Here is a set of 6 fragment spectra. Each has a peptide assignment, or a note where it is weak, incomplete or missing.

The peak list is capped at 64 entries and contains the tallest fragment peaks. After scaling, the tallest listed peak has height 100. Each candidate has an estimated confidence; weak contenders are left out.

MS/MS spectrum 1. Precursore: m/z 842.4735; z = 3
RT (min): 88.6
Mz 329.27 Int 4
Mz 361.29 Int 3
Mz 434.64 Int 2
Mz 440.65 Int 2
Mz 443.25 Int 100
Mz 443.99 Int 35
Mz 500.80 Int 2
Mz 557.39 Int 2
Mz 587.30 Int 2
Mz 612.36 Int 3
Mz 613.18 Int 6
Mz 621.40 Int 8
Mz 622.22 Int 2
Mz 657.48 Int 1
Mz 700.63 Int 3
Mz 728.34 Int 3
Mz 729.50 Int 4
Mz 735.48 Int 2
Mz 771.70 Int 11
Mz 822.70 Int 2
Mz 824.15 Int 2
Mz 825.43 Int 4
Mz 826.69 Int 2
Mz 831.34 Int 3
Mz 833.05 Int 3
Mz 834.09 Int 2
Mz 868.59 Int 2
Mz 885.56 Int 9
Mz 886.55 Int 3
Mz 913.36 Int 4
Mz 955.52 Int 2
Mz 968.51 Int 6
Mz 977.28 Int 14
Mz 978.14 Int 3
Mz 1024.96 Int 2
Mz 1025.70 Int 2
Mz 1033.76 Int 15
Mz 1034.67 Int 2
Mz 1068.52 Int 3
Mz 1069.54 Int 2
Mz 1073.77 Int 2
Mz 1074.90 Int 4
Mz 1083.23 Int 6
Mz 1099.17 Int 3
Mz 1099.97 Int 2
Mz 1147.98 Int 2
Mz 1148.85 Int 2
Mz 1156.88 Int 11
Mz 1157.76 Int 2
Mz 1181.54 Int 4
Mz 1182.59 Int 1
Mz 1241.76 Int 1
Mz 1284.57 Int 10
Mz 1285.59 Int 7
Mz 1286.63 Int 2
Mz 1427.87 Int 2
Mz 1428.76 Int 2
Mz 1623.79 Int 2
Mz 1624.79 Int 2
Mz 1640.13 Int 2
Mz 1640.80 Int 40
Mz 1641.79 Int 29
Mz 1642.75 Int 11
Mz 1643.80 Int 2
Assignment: IPSNSLLRTILSAIYKDTYDIK as its M+1 isotope
Confidence: 55%
Next best: none of these 45%
Peaks accounted for:
612.36,b6
621.40,y5-H2O
771.70,y13²⁺

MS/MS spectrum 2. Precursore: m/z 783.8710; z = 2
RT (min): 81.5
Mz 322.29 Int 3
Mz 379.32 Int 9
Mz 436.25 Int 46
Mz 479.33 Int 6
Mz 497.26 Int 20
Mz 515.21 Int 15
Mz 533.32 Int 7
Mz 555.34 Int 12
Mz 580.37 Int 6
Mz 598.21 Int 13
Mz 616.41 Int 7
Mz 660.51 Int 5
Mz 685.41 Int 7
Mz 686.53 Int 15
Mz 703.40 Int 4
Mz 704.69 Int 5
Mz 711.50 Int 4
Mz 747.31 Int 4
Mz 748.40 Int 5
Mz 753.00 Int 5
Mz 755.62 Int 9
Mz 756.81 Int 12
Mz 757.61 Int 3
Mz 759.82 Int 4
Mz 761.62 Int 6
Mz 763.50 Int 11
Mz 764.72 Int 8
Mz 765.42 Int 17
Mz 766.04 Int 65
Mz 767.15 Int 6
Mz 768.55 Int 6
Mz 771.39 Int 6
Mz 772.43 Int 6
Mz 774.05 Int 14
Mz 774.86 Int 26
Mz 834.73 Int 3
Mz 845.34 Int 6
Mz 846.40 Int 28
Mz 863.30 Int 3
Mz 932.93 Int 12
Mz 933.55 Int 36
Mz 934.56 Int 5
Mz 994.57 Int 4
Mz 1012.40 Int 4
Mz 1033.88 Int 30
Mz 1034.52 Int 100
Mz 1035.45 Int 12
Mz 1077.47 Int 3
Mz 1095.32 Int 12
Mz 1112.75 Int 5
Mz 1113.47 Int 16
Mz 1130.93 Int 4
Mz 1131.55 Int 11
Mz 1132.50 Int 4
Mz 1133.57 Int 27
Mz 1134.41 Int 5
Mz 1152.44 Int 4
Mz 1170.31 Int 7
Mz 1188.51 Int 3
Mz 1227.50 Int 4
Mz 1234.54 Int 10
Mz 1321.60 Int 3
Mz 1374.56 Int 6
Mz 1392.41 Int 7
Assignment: TGSSTVTSC[Carbamidomethyl]MLGGFR[Label:13C(6)]
Confidence: 99%
PTMs: carbamidomethylation on C9 and a heavy SILAC label on R15; Bonds covered: 8 of 14; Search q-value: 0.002; Organism: Saccharomyces cerevisiae; Residues the ladder does not order: T1-S3, L11-R15
Peaks accounted for:
515.21,b6-H2O
533.32,b6
555.34,y5
616.41,b7-H2O
686.53,y6
703.40,b8-H2O
774.86,parent-H2O²⁺
846.40,y7
863.30,b9-H2O
933.55,y8
934.56,y8+i
1012.40,b10
1034.52,y9
1035.45,y9+i
1133.57,y10
1134.41,y10+i
1234.54,y11
1321.60,y12

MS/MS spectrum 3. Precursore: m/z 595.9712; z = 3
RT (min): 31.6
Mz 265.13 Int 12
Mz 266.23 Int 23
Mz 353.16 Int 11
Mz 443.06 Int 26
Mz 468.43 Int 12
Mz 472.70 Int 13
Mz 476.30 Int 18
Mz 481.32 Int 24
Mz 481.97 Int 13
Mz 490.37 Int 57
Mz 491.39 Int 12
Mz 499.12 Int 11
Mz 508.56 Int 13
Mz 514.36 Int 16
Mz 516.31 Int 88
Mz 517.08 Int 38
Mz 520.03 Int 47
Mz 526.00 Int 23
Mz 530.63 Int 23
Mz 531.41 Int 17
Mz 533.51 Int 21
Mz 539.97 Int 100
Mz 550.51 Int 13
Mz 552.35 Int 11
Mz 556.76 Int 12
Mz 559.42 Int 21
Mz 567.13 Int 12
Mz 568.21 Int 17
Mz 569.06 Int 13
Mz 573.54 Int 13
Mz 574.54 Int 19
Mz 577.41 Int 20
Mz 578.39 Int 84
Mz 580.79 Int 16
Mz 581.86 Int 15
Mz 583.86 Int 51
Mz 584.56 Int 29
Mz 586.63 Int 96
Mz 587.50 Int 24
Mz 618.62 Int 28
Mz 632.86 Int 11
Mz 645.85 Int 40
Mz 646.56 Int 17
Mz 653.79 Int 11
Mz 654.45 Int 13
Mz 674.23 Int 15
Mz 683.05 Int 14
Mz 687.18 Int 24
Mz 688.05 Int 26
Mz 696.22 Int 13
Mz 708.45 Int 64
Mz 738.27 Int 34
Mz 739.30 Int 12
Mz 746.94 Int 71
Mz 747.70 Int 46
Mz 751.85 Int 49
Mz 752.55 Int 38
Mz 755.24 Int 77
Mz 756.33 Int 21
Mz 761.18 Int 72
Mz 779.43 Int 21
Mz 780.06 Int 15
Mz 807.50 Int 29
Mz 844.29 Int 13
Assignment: VENHC[Carbamidomethyl]DSHVIVTELK[Label:13C(6)]
Confidence: 99%
PTMs: carbamidomethylation on C5 and a heavy SILAC label on K15; Bonds covered: 9 of 14; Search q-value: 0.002; Organism: Saccharomyces cerevisiae; Residues the ladder does not order: V1-E2, N3-H4, C5-D6, I10-V11, L14-K15
Peaks accounted for:
266.23,y2
472.70,y8²⁺
490.37,b8²⁺
516.31,y9²⁺
520.03,y13³⁺
539.97,b9²⁺
645.85,b11²⁺
653.79,y11²⁺
696.22,b12²⁺
708.45,y6
755.24,b6
756.33,b6+i
761.18,b13²⁺
779.43,y13²⁺
807.50,y7

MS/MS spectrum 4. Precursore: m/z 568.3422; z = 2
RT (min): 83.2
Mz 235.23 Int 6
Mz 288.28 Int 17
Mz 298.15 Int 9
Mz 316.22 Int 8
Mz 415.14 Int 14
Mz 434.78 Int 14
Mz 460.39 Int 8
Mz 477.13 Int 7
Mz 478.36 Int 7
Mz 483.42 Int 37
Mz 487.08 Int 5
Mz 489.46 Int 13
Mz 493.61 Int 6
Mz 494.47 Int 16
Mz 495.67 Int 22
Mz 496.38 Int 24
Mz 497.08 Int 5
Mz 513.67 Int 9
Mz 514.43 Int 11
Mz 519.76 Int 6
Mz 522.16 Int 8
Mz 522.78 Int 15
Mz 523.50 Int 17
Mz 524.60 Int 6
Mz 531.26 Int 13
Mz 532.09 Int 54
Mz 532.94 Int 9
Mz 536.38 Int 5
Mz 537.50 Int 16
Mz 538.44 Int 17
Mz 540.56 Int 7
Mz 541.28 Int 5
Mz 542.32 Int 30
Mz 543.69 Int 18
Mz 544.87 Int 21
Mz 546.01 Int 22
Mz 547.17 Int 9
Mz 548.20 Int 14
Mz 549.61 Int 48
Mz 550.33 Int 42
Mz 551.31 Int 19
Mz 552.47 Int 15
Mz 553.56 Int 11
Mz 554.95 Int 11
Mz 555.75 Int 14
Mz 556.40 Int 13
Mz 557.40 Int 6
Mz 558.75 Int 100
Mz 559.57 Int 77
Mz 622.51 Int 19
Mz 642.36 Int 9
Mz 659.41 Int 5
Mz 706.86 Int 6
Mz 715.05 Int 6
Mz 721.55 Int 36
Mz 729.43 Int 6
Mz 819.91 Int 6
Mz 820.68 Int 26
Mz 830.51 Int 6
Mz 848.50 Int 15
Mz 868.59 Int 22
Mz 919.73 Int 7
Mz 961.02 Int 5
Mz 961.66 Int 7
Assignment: DTVVVQSLIR[Label:13C(6)]
Confidence: 99%
PTMs: a heavy SILAC label on R10; Bonds covered: 6 of 9; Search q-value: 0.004; Organism: Saccharomyces cerevisiae; Residues the ladder does not order: D1-T2, L8-R10
Peaks accounted for:
288.28,a3
298.15,b3-H2O
316.22,b3
415.14,b4
460.39,y8²⁺
494.47,y4
496.38,b5-H2O
514.43,b5
622.51,y5
642.36,b6
721.55,y6
729.43,b7
820.68,y7
919.73,y8

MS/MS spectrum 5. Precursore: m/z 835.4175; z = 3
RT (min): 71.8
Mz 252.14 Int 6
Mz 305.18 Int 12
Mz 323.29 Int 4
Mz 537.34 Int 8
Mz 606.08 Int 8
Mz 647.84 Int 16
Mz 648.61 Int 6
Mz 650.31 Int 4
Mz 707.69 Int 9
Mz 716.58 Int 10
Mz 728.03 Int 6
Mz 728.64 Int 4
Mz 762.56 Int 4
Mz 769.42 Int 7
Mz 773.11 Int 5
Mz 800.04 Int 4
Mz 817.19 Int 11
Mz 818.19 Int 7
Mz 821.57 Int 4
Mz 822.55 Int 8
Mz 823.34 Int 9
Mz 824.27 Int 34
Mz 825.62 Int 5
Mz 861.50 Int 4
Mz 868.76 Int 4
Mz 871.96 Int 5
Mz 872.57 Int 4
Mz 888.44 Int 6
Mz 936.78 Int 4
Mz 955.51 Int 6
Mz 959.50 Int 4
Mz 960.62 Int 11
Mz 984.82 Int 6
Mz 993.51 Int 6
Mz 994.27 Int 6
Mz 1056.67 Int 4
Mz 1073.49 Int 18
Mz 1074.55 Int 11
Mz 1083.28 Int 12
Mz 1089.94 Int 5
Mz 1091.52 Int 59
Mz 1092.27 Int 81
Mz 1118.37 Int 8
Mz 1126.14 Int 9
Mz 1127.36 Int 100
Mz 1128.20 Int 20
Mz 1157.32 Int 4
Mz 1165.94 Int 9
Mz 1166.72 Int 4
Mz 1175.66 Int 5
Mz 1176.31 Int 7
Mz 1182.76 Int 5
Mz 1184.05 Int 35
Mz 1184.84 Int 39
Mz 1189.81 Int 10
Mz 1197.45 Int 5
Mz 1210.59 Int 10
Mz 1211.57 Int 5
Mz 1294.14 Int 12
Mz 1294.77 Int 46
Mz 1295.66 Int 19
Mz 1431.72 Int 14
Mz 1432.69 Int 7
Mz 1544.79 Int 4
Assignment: HNAPVNEVVIHPNQGELISC[Carbamidomethyl]DR[Label:13C(6)]
Confidence: 99%
PTMs: carbamidomethylation on C20 and a heavy SILAC label on R22; Bonds covered: 13 of 21; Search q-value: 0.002; Organism: Saccharomyces cerevisiae; Residues the ladder does not order: P4-V5, N13-Q14, G15-E16, L17-R22
Peaks accounted for:
252.14,b2
305.18,b3-H2O
323.29,b3
537.34,b10²⁺
606.08,b11²⁺
647.84,y11²⁺
707.69,y12-H2O²⁺ or y12-NH3²⁺
716.58,y12²⁺
769.42,y6
773.11,y13²⁺
822.55,y14²⁺
861.50,b8
871.96,y15²⁺
936.78,y16²⁺
955.51,y8
960.62,b9
993.51,y17²⁺
1073.49,b10
1074.55,b10+i
1083.28,y9 or y19-NH3²⁺
1091.52,y19²⁺
1118.37,y20-H2O²⁺ or y20-NH3²⁺
1127.36,y20²⁺
1184.05,y21²⁺
1197.45,y10
1210.59,b11
1211.57,b11+i
1294.77,y11
1295.66,y11+i
1431.72,y12
1432.69,y12+i
1544.79,y13

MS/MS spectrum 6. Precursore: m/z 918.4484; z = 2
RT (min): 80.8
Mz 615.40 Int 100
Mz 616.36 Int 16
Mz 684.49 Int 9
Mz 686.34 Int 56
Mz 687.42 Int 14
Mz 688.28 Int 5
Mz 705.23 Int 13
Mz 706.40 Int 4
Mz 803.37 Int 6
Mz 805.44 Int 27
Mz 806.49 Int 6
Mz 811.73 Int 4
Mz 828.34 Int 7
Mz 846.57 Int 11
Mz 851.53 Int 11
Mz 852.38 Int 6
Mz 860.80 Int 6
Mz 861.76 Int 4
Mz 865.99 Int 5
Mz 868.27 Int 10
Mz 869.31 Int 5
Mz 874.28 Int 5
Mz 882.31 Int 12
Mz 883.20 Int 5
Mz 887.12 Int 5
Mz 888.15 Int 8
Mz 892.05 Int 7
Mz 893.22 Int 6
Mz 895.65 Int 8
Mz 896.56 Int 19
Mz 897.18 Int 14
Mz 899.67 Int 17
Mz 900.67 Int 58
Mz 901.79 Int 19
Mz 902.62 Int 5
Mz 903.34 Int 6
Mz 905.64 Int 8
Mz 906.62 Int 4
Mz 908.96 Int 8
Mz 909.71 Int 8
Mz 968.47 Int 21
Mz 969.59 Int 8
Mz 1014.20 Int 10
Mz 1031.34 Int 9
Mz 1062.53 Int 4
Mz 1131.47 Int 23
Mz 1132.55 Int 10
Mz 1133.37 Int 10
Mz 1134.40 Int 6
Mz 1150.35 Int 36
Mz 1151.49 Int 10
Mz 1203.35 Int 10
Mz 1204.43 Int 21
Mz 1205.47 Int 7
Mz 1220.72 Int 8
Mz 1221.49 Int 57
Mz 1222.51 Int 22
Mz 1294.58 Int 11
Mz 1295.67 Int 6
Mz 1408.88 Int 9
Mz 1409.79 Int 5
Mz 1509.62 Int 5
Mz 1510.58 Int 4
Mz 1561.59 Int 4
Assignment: DPNTNYYYLAPSGVQK[Label:13C(6)]
Confidence: 90%
PTMs: a heavy SILAC label on K16; Bonds covered: 6 of 15; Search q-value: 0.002; Organism: Saccharomyces cerevisiae; Residues the ladder does not order: P2-N3, T4-N5, L9-K16
Peaks accounted for:
705.23,b6
706.40,b6+i
803.37,y14-H2O²⁺
805.44,y8
806.49,y8+i
860.80,y15²⁺
868.27,b7
869.31,b7+i
909.71,parent-H2O²⁺
968.47,y9
969.59,y9+i
1031.34,b8
1131.47,y10
1132.55,y10+i
1294.58,y11
1295.67,y11+i
1509.62,y13
1510.58,y13+i

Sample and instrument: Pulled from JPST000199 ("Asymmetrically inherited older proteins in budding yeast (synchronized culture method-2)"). Sample: Saccharomyces cerevisiae. The study seeks yeast proteins whose older copies are preferentially retained by mother cells at division, which may contribute to replicative aging. Virgin G1 cells were grown through one synchronized cycle while newly synthesized proteins were labelled with stable-isotope amino acids; mother and daughter cells were then separated and their proteomes analysed in three datasets, each fractionated. The enzyme used for digestion was trypsin. Spectrometer: LTQ Orbitrap. Fragment masses are of low resolution, good to about 0.5 m/z.